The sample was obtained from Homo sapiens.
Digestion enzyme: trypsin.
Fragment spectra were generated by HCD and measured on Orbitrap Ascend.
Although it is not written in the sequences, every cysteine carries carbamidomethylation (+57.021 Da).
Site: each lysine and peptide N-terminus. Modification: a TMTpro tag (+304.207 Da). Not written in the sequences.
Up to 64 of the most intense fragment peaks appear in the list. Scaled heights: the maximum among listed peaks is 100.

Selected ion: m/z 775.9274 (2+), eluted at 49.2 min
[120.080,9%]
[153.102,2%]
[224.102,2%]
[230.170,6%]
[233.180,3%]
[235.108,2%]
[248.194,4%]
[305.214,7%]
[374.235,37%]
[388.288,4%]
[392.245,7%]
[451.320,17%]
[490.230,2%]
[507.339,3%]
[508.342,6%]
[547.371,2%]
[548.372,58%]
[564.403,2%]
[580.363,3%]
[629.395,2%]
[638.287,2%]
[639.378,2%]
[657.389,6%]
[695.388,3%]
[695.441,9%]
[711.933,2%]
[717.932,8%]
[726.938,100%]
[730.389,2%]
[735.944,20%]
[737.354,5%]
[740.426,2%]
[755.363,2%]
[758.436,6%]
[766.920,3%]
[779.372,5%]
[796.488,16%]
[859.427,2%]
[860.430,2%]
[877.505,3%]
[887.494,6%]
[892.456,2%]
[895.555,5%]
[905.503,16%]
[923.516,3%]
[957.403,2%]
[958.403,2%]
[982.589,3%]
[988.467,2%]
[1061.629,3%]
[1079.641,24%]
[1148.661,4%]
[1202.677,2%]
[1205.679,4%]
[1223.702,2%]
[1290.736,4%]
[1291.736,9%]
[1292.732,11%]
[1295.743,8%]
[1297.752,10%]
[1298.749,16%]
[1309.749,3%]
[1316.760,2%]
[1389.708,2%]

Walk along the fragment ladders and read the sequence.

Precursor m/z = 775.9274, charge = 2+, neutral mass = 1549.840 Da.

Here is the y series, read from the C-terminus and starting from water plus a proton (19.018):
y1 451.320: +432.302 = K(+304.21)
y2 548.372: +97.052 = P
y3 695.441: +147.069 = F
y4 796.488: +101.047 = T
y5 895.555: +99.067 = V
y6 982.589: +87.034 = S
y7 1079.641: +97.052 = P
Spacing between the final y ion and MH+: 471.21 = S(+79.97) with the terminal +304.21

The match is the peptide S(+79.97)PSVTFPK. Its calculated mass is 1549.840 Da.

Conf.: very strong, 99%
What each peak is:
m/z 120.080: imm(F)
m/z 305.214: cleaved tag
m/z 451.320: y1
m/z 548.372: y2
m/z 638.287: b3-H2O
m/z 657.389: b4-H3PO4
m/z 695.441: y3
m/z 726.938: prec-H3PO4^2
m/z 737.354: b4-H2O
m/z 755.363: b4
m/z 758.436: b5-H3PO4
m/z 766.920: prec-H2O^2
m/z 796.488: y4
m/z 895.555: y5
m/z 905.503: b6-H3PO4
m/z 982.589: y6
m/z 1061.629: y7-H2O
m/z 1079.641: y7